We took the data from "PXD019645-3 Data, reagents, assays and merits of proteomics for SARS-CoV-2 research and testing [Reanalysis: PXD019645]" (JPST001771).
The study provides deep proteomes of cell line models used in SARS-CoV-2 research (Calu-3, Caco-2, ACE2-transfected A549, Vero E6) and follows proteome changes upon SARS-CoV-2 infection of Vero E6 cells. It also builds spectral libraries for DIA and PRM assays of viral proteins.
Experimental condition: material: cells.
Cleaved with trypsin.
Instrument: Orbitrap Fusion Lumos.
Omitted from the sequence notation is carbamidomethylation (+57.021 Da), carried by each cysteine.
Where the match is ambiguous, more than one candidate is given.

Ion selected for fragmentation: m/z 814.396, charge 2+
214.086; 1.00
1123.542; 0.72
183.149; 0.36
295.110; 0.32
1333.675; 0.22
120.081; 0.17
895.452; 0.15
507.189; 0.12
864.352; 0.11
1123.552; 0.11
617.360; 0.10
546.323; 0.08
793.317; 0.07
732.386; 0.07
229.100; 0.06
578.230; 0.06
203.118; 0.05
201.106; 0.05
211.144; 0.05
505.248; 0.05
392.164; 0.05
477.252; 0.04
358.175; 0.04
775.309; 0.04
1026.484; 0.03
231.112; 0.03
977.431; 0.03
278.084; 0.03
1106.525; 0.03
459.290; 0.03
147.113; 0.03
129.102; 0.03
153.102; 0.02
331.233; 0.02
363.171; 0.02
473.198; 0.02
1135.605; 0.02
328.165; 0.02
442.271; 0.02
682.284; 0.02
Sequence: FM(ox)PIPMYDASQALK
Est. probability: 99%
Other candidates: n/a
PTMs: oxidation on M2
Monoisotopic mass: 1626.7786 Da
Explained intensity: 65%
Bonds covered: 11 of 13
Observed mass: 1626.777 Da
Fragment ions: Imm-F at 120.08, y1-H2O at 129.10, y1 at 147.11, PI-CO internal at 183.15, PM-CO internal at 201.11, PI internal at 211.14, PM internal at 229.10, b2-CH4SO at 231.11, b2 at 295.11, b3-CH4SO at 328.17, y3 at 331.23, b3 at 392.16, y4-NH3 at 442.27, y4 at 459.29, a4 at 477.25, b4 at 505.25, PMYD internal at 507.19, y5 at 546.32, PMYDA internal at 578.23, y6 at 617.36, y7 at 732.39, y8 at 895.45, y9 at 1026.48, y10-NH3 at 1106.53, y10 at 1123.54, y12 at 1333.68